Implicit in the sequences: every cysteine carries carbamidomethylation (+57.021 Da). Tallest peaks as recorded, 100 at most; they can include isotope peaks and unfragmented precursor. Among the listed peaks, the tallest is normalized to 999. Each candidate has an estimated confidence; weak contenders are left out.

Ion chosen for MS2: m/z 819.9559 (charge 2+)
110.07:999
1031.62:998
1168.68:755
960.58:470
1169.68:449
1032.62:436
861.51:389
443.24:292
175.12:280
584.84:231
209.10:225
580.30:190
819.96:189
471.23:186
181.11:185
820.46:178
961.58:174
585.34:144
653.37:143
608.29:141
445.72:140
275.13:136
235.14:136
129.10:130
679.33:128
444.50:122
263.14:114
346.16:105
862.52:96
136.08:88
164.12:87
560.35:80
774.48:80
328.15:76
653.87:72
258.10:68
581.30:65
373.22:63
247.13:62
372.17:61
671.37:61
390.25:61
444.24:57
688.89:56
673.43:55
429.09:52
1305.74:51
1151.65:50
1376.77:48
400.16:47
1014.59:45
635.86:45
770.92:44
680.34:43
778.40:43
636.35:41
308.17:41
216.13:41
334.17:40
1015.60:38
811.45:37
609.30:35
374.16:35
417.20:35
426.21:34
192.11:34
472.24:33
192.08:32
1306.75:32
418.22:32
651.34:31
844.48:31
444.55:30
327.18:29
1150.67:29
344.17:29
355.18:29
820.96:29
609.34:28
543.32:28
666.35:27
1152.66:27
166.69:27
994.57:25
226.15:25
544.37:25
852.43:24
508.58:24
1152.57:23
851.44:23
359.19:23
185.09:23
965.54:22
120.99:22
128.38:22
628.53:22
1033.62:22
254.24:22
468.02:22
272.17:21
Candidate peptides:
  VYAHHAVSTLGISKR [0.99]
Elemental formula: C73H119N23O20 | Monoisotopic mass: 1637.9002 Da | Precursor mass error: -1.8 ppm | Share of listed intensity explained: 85% | Backbone bonds with an ion: 11 of 14 | Order not fixed by the main ion series: V1-Y2, G11-I12, S13-K14
Fragment assignments:
y(1)	175.12
y(3)	390.25
y(5)	560.35
y(6)	673.43
y(7)	774.48
y(8)	861.51
y(9)	960.58
y(10)	1031.62
y(11)	1168.68
y(11)^2	584.84
y(12)	1305.74
y(12)^2	653.37
y(13)	1376.77
y(13)^2	688.89
b(2)	263.14
b(3)	334.17
b(4)	471.23
b(5)	608.29
b(6)	679.33
b(7)	778.40
y(3)-NH3	373.22
y(5)-NH3	543.32
y(8)-NH3	844.48
y(10)-NH3	1014.59
y(11)-H2O	1150.67
y(11)-NH3	1151.65
a(2)	235.14
a(4)	443.24
a(5)	580.30
a(6)	651.34
precursor-NH3^2	811.45
precursor^2	819.96
AH-CO internal	181.11
AH internal	209.10
SK internal	216.13
HH-CO internal	247.13
HH internal	275.13
HAV internal	308.17
AHH internal	346.16
AVST internal	359.19
YAH internal	372.17
AHHA internal	417.20
H immonium	110.07
Y immonium	136.08
a(4) iso1	444.24
b(4) iso1	472.24
a(5) iso1	581.30
y(11)^2 iso1	585.34
y(12)^2 iso1	653.87
b(6) iso1	680.34
precursor^2 iso1	820.46
precursor^2 iso2	820.96
y(8) iso1	862.52
y(9) iso1	961.58
y(10)-NH3 iso1	1015.60
y(10) iso1	1032.62
y(10) iso2	1033.62
y(11)-NH3 iso1	1152.66
y(11) iso1	1169.68
y(12) iso1	1306.75

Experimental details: The sample was obtained from Homo sapiens. Recorded for this sample: clinical group: histologically normal; time: fetal; material: brain; extract: SDS-PAGE gel protein fractionation; method: gel fractionation, LTQ Orbitrap Velos; fraction: 19. The peptides come from proteins digested with trypsin. Fragmentation | HCD.